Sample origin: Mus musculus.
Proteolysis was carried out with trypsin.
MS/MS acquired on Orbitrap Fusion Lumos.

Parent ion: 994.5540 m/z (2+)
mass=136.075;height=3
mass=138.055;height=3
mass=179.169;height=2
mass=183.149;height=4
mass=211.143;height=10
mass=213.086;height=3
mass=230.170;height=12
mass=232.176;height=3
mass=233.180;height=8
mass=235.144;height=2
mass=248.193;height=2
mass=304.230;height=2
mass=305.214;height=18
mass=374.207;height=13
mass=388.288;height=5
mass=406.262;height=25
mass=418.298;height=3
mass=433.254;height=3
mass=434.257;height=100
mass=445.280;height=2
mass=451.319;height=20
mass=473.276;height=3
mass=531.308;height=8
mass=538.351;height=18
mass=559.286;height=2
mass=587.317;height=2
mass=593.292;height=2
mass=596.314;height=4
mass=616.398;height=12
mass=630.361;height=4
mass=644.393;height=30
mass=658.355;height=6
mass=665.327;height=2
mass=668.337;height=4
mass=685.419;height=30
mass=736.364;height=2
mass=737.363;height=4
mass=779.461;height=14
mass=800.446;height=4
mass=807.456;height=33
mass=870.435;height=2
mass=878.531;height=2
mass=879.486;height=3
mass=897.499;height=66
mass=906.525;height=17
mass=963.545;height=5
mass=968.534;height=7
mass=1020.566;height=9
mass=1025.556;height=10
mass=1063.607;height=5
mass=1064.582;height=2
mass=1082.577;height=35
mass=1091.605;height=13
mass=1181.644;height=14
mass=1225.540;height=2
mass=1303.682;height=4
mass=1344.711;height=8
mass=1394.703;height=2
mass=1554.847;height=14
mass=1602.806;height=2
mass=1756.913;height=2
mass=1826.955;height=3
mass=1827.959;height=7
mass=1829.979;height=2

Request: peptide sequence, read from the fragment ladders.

Charge 2+ and m/z 994.5540 put the neutral mass of the precursor at 1987.093 Da.

Start at 19.018 (water plus a proton) and follow the y series from the C-terminus:
y1 451.319: +432.301 = K(+304.21)
y2 538.351: +87.032 = S
y3 685.419: +147.068 = F
y4 800.446: +115.027 = D
y5 897.499: +97.053 = P
y6 968.534: +71.035 = A
y7 1025.556: +57.022 = G
y8 1082.577: +57.021 = G
y9 1181.644: +99.067 = V
y10 1344.711: +163.067 = Y
y12 1554.847: +210.136 = a gap that may be L/I + P (this step gives no order)
From the final y ion to the full peptide (MH+): 433.25 = E with the terminal +304.21

The b series is read from the N-terminus and starts from a proton (1.007):
b1 434.257: +433.250 = E with the terminal +304.21
b2 531.308: +97.051 = P
b3 644.393: +113.085 = L/I
b4 807.456: +163.063 = Y
b5 906.525: +99.069 = V
b6 963.545: +57.020 = G
b7 1020.566: +57.021 = G
b8 1091.605: +71.039 = A
b10 1303.682: +212.077 = a gap that may be D + P (this step gives no order)
Subtracting water and the last b ion from MH+: 666.41 = a stretch that the mass alone does not identify

Answer: the peptide is [+304.2071]-EPLYVGGAPDFSK[+304.2071], with calculated mass 1987.091 Da. Caveat: nothing in these steps tells L from I.

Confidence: firm
Labelled peaks: y_1 at 451.319, y_2 at 538.351, y_3 at 685.419, y_4 at 800.446, y_5 at 897.499, y_6 at 968.534, y_7 at 1025.556, y_8 at 1082.577, y_9 at 1181.644, y_10 at 1344.711, y_12 at 1554.847, b_1 at 434.257, b_2 at 531.308, b_3 at 644.393, b_4 at 807.456, b_5 at 906.525, b_6 at 963.545, b_7 at 1020.566, b_8 at 1091.605, b_10 at 1303.682, y_5-H2O at 879.486, a_1 at 406.262, a_3 at 616.398, a_4 at 779.461, a_5 at 878.531, a_8 at 1063.607, int PL-CO at 183.149, int PL at 211.143, int PD at 213.086, int PLY at 374.207, int PLYV at 473.276, int PLYVGG at 587.317, immonium Y at 136.075, intact tag at 305.214